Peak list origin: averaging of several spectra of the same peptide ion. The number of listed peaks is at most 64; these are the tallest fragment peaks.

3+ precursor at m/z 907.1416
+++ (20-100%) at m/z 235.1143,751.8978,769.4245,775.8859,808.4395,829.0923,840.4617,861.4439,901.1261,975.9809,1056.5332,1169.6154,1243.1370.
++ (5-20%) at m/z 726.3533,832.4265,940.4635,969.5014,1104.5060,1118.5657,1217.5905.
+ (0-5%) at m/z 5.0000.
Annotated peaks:
769.4245  y(7)+
840.4617  y(8)+
969.5014  y(9)+
1056.5332  y(10)+
1169.6154  y(11)+
751.8978  y(14)++
808.4395  y(15)++
1243.1370  y(23)++
829.0923  y(23)+++
861.4439  y(24)+++
235.1143  b(2)+
1104.5060  b(10)+
1217.5905  b(11)+
726.3533  b(13)++
775.8859  b(14)++
832.4265  b(15)++
940.4635  b(17)++
975.9809  b(18)++
901.1261  prec-H2O+++
Suggested sequence: HPHISGVNFDLPHVISEAPPFPGVR [probable, 90%]
Modifications: none
Elemental formula: C126H187N35O33
Calculated mass: 2718.4031 Da
Share of listed intensity explained: 98%
Bonds covered: 10 of 24
Protein: Caffeic acid 3-O-methyltransferase (COMT, Q06509)
Protein positions: 223-247
Species: Zea mays
Residues whose order the peaks leave open: H3-D10, P12-H13, P19-R25

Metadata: Sample organism: Zea mays. The fragmentation method was CID.